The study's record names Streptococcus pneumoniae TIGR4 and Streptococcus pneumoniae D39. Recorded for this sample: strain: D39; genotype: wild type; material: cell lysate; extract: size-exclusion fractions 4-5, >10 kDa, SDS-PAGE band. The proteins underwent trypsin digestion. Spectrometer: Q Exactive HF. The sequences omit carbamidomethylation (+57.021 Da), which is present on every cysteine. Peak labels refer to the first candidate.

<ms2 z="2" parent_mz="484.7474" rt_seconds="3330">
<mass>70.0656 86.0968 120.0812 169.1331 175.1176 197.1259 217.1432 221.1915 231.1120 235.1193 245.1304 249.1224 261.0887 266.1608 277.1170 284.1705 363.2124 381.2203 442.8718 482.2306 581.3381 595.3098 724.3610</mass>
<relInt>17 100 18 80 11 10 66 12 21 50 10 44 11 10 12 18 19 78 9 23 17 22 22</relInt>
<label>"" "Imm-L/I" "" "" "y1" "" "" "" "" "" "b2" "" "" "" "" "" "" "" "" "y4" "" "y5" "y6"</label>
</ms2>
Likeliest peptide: LMEIGSYR 0.99
Mods: none | Theoretical neutral mass: 967.4797 Da | Matched intensity: 28% | Cleavages seen: 4 of 7 | Species: Streptococcus pneumoniae | Measured neutral mass: 967.480 Da | Order not fixed by the main ion series: L1-M2, G5-Y7